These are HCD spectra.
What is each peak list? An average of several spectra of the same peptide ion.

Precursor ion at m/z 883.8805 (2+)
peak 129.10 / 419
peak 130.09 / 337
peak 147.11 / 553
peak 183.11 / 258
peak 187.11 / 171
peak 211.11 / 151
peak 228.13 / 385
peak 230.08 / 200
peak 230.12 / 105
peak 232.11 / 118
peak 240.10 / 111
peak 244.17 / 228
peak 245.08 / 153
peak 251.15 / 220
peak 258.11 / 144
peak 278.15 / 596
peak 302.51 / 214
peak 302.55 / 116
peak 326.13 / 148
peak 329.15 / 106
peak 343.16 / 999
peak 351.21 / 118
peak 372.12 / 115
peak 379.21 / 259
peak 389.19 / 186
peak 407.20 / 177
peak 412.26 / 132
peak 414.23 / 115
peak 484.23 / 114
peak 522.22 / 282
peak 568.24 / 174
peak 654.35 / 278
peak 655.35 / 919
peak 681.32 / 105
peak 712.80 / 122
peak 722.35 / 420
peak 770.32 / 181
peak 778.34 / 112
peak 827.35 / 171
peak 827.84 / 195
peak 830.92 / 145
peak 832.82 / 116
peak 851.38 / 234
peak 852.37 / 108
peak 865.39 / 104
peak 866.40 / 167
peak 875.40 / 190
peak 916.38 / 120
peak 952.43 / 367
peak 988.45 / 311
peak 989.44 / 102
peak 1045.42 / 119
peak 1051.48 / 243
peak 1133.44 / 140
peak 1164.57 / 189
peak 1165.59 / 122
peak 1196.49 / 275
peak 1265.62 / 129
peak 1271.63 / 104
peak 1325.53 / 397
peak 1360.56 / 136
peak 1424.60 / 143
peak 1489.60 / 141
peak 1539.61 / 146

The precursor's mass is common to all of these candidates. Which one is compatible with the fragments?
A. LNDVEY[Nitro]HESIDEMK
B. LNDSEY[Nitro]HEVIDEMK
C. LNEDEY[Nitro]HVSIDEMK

Candidate A. Matched b and y ions by option: 20 for A, 13 for B and 12 for C.

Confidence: high
Peak labels: 147.11 -> y1, 278.15 -> y2, 407.20 -> y3, 522.22 -> y4, 722.35 -> y6, 851.38 -> y7, 988.45 -> y8, 1196.49 -> y9, 1325.53 -> y10, 1424.60 -> y11, 712.80 -> y11²⁺, 1539.61 -> y12, 770.32 -> y12²⁺, 827.35 -> y13²⁺, 228.13 -> b2, 343.16 -> b3, 916.38 -> b7, 1045.42 -> b8, 1360.56 -> b11, 1489.60 -> b12, 129.10 -> y1-H2O, 130.09 -> y1-NH3, 389.19 -> y3-H2O, 211.11 -> b2-NH3, 326.13 -> b3-NH3, 230.08 -> ND internal, 245.08 -> DE internal, 329.15 -> NDV internal, 827.84 -> y13²⁺ M+1, 852.37 -> y7 M+1, 989.44 -> y8 M+1